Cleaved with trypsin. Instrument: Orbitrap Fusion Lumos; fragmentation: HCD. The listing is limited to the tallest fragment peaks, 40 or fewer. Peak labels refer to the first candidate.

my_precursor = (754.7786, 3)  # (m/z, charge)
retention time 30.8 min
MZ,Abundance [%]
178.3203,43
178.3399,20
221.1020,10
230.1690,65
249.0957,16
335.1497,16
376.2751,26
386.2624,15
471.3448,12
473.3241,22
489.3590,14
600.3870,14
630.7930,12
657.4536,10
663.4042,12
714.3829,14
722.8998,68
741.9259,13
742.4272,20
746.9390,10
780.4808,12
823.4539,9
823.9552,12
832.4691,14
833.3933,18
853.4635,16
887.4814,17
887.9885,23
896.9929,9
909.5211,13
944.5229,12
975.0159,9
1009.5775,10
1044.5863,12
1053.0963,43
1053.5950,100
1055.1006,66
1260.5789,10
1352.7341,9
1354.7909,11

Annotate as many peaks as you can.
{"whole tag": 230.1690, "y1": 376.2751, "b2": 471.3448, "y2": 489.3590, "b3": 600.3870, "b8 2+": 741.9259, "b8 2+ 13C": 742.4272, "y4": 780.4808, "b9 2+": 823.4539, "b9 2+ 13C": 823.9552, "b10 2+": 887.4814, "y10-NH3 2+": 887.9885, "y5": 909.5211}

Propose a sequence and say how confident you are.
1. LK[TMT6plex]EHC[Carbamidomethyl]K[TMT6plex]VEYQIK[TMT6plex], secure, 99%

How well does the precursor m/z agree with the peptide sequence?
Expected m/z 754.7798; deviation -1.5 ppm.

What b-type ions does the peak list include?
b2, b3, b8, b9 and b10.